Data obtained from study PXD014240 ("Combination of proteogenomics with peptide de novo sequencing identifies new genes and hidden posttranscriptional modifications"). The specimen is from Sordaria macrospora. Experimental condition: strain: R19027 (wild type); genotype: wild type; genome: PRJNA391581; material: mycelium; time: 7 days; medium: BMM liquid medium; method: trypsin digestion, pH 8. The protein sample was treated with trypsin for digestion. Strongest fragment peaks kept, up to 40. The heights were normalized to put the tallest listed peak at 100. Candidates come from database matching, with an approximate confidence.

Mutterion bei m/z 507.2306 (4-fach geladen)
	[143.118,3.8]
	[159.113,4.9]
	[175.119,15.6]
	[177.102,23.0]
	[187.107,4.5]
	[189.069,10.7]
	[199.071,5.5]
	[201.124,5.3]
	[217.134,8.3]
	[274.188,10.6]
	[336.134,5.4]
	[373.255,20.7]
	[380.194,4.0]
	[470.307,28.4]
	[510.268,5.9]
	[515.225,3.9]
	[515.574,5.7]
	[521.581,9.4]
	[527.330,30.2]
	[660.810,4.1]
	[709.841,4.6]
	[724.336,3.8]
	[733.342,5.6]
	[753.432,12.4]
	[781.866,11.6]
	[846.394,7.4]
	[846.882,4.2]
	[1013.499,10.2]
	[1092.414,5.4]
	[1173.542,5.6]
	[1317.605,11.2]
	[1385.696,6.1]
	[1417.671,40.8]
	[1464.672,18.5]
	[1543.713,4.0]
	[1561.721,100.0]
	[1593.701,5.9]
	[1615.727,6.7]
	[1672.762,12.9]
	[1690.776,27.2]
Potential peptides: {"MGFPFC(gsh)REPEGPVVR": "likely, 80%"}
Ion assignments: y1 = 175.119, b2 = 189.069, y2 = 274.188, b3 = 336.134, y3 = 373.255, y4 = 470.307, y5 = 527.330, y7 = 753.432, y11 = 1593.701, y12-H2O = 1672.762, y12 = 1690.776